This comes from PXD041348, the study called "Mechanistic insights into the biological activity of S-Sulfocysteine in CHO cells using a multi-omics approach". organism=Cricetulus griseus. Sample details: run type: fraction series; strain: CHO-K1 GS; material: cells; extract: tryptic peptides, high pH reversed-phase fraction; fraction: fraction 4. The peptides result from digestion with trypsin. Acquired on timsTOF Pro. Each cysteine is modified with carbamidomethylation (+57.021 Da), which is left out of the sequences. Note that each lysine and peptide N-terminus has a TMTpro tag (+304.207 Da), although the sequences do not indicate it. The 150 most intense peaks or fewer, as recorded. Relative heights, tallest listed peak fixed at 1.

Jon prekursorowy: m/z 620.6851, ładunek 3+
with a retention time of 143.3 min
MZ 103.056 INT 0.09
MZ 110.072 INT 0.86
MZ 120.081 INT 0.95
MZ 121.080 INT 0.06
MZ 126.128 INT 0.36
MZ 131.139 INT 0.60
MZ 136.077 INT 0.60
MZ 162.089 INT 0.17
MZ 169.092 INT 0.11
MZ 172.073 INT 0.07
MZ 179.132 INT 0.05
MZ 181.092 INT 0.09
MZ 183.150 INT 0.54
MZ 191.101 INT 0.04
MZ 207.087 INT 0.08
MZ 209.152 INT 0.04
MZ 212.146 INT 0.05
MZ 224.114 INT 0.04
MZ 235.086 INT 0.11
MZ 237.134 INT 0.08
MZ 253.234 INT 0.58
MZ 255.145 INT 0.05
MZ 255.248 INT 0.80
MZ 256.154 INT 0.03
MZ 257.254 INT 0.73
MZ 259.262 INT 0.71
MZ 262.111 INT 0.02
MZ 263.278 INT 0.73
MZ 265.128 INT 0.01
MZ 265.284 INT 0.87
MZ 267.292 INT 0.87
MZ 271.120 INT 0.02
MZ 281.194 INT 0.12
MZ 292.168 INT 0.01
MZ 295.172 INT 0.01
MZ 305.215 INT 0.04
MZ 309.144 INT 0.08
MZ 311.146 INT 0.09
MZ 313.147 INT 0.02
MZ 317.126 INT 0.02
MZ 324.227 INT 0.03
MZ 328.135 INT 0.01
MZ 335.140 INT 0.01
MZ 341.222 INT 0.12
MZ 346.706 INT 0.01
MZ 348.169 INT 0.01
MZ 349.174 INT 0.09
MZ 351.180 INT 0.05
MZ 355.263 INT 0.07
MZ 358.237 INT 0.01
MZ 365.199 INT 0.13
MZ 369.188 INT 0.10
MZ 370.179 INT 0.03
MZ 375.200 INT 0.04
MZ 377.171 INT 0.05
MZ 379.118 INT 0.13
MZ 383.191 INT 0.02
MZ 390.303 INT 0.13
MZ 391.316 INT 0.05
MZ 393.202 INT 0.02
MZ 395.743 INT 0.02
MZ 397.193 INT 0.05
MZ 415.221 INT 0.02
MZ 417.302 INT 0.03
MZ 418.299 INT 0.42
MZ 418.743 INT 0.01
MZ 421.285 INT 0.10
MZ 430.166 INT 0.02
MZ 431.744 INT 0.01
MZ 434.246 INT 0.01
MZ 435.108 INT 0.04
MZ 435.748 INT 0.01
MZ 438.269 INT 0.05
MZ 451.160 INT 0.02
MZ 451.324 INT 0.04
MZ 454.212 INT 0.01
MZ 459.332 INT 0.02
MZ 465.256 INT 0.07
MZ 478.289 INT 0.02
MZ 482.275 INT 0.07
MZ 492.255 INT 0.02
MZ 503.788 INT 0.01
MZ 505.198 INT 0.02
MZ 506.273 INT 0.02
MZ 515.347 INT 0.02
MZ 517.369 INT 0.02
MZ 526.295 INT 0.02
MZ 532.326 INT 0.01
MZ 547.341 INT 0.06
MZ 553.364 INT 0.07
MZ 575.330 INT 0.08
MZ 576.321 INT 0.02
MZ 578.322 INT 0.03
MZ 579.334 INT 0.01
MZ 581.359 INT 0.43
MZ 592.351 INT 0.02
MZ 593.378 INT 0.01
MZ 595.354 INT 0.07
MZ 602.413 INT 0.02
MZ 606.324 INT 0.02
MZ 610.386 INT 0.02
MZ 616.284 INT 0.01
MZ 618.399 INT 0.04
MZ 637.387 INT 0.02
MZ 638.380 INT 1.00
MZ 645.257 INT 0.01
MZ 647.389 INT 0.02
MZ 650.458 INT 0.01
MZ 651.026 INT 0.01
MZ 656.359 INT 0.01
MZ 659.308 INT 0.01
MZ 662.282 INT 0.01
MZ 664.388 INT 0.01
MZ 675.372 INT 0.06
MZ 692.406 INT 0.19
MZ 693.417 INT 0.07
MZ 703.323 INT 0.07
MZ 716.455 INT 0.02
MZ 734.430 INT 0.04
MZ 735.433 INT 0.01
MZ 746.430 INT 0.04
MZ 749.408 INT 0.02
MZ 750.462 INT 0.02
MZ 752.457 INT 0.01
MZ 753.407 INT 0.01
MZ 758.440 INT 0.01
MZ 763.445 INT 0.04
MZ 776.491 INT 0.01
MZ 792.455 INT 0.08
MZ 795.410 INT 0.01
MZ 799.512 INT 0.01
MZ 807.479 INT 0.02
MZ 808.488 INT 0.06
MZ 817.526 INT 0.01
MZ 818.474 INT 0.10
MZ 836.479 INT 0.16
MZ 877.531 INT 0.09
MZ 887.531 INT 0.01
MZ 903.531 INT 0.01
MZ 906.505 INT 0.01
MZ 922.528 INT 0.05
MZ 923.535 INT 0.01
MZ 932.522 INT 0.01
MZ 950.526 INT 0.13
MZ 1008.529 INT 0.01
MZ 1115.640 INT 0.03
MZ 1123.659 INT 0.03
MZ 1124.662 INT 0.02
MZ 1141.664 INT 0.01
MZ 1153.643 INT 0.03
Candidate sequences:
#1 LYGPTNFAPIINHV | almost certain
Modifications: only the fixed ones
Formula: C82[13C]7H135N19[15N]2O22
Calculated monoisotopic mass: 1859.0266 Da
Error: +3.7 ppm
Matched intensity: 42%
Bond coverage: 11 of 13
Specificity: one end was not made by the enzyme
Stretches of unproven order: P4-T5, H13-V14
Peak labels: immonium H = 110.072 | immonium F = 120.081 | reporter = 126.128 | reporter = 131.139 | immonium Y = 136.077 | y_2-H2O = 237.134 | y_2 = 255.145 | tag ion = 305.215 | internal PII = 324.227 | y_6 2+ = 346.706 | y_3-H2O = 351.180 | y_3 = 369.188 | a_1 = 390.303 | b_1 = 418.299 | internal PIIN = 438.269 | y_4 = 482.275 | a_2 = 553.364 | internal PIINH = 575.330 | y_5-NH3 = 578.322 | b_2 = 581.359 | y_5 = 595.354 | a_3 = 610.386 | b_3 = 638.380 | y_6-NH3 = 675.372 | y_6 = 692.406 | y_7-NH3 = 746.430 | y_7 = 763.445 | a_5 = 808.488 | b_5-H2O = 818.474 | b_5 = 836.479 | a_6 = 922.528 | a_6 iso1 = 923.535 | b_6-H2O = 932.522 | b_6 = 950.526